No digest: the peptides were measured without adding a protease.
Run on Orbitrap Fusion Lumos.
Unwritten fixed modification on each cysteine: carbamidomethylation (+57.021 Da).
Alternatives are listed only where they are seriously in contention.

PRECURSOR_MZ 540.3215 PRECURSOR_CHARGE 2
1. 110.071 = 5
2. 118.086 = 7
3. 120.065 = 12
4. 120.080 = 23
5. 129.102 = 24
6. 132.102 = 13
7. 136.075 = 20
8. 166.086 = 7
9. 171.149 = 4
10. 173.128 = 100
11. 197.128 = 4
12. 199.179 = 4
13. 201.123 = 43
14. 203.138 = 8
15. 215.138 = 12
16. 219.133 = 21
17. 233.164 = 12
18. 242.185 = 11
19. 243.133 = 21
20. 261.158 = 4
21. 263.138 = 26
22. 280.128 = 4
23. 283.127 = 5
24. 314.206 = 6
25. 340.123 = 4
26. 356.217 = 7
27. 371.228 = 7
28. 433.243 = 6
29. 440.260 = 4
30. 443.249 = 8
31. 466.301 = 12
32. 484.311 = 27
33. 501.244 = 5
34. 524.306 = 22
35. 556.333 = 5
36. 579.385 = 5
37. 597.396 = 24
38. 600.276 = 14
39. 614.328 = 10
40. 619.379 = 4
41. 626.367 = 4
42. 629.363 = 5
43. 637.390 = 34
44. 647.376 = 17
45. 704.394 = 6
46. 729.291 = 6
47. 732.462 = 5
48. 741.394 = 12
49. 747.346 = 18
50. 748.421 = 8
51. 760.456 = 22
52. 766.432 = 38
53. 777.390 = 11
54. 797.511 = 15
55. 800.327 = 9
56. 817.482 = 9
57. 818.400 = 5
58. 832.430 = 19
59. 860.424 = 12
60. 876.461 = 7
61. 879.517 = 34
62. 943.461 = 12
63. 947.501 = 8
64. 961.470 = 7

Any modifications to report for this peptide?
No, none to report.

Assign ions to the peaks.
120.065 y1 | 283.127 y2 | 524.306 y4 | 637.390 y5 | 766.432 y6 | 879.517 y7 | 440.260 y7^2 | 201.123 b2 | 314.206 b3 | 443.249 b4 | 556.333 b5 | 797.511 b7 | 619.379 y5-18 | 748.421 y6-18 | 173.128 a2 | 215.138 int IE-28 | 242.185 int IK | 243.133 int IE | 356.217 int LIE | 371.228 int EIK | 484.311 int IEIK | 136.075 imm Y

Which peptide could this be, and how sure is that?
SLIEIKLYT [0.99]